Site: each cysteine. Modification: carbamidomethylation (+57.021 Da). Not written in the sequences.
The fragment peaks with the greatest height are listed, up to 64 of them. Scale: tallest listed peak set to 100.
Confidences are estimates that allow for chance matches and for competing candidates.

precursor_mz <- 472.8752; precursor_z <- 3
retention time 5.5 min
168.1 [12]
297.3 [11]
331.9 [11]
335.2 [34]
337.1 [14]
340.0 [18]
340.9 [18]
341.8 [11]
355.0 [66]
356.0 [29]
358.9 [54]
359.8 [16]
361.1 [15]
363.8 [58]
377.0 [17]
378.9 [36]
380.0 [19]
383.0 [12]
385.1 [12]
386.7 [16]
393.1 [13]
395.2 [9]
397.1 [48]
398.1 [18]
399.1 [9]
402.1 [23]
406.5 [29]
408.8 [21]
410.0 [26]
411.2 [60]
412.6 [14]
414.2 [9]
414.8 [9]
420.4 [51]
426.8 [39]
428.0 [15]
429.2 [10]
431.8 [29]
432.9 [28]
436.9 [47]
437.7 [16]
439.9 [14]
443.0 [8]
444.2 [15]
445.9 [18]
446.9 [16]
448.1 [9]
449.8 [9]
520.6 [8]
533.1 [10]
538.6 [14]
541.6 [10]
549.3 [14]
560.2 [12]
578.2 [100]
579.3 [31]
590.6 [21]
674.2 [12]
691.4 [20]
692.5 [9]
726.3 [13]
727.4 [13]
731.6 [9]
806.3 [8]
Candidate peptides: {"KGHCQDINECR": "90%"}
Modifications: only the fixed ones
Elemental formula: C54H89N21O20S2
Theoretical neutral mass: 1415.6034 Da
Precursor error: +0.2 ppm
Share of listed intensity explained: 28%
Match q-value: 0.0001
Protein match: Latent-transforming growth factor beta-binding protein 2 (LTBP2, Q14767)
Peak assignments: 168.1 (b(2)-18 or y(2)^2+), 335.2 (y(2)), 363.8 (b(6)^2+), 411.2 (y(9)^3+ or b(7)-18^2+), 420.4 (b(7)^2+), 578.2 (y(4)), 579.3 (y(4) isotope), 691.4 (y(5)), 692.5 (y(5) isotope), 726.3 (b(6)), 806.3 (y(6))

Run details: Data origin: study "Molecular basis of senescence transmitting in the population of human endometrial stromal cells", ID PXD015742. Sample organism: Homo sapiens. Conditions of this sample: strain: endometrial stromal cells from menstrual blood; material: conditioned medium (secretome); treatment: sublethal H2O2 oxidative stress (senescent); time: 7 days after oxidative stress; medium: serum-free DMEM/F12, 16 h conditioning. Enzyme: trypsin. Acquisition was done on LTQ Orbitrap Velos. MS2 resolution: low (0.5 m/z tolerance).